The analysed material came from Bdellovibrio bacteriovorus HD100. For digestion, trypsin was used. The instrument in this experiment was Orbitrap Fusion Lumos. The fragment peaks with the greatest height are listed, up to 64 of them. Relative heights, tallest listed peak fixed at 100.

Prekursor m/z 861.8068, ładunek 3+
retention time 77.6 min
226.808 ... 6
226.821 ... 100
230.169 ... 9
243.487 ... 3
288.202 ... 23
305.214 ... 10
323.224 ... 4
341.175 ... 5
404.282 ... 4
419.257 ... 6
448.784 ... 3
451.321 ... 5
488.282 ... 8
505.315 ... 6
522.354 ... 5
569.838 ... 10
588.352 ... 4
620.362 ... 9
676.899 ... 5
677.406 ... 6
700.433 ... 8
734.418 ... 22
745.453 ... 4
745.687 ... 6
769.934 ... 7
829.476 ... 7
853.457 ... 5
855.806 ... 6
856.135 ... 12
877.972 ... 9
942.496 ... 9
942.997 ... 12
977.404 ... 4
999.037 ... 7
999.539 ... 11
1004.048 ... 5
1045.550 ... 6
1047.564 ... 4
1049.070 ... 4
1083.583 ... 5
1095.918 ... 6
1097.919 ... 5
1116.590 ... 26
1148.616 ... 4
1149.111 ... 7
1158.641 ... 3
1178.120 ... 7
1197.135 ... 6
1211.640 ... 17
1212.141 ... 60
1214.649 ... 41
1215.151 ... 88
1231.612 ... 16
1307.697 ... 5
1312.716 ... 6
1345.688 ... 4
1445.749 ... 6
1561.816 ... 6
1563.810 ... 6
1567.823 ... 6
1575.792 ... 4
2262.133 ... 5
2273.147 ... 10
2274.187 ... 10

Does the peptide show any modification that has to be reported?
Yes, the peptide has a TMTpro tag on the N-terminus and a TMTpro tag on K4.

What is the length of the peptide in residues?
Its length is 18 residues.

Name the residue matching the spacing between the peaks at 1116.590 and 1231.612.
The match is aspartate (D): gap 115.022, residue mass 115.027.

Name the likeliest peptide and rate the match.
(+304.21)-NASK(+304.21)ETIDASEELVAEIR
Certainty: 99%

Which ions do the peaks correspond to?
288.202 -> y2, 488.282 -> y4, 700.433 -> y6, 829.476 -> y7, 1045.550 -> y9, 1116.590 -> y10, 1231.612 -> y11, 1445.749 -> y13, 1004.048 -> y15^2, 1047.564 -> y16^2, 419.257 -> b1, 505.315 -> b4^2, 569.838 -> b5^2, 620.362 -> b6^2, 676.899 -> b7^2, 734.418 -> b8^2, 769.934 -> b9^2, 877.972 -> b11^2, 942.496 -> b12^2, 999.037 -> b13^2, 1148.616 -> b16^2, 855.806 -> precursor-18^3, 856.135 -> precursor-17^3, 305.214 -> intact tag, 677.406 -> b7^2 iso1, 942.997 -> b12^2 iso1, 999.539 -> b13^2 iso1, 1149.111 -> b16^2 iso1

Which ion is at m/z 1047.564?
The ion y16^2 gives the peak at m/z 1047.564; it corresponds to the last 16 residues (SKETIDASEELVAEIR), charge 2+.

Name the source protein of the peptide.
Type 2 DNA topoisomerase 6 subunit B (top6B, Q6MJB6), residues 433 to 450.

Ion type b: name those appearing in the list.
b1, b4, b5, b6, b7, b8, b9, b11, b12, b13 and b16.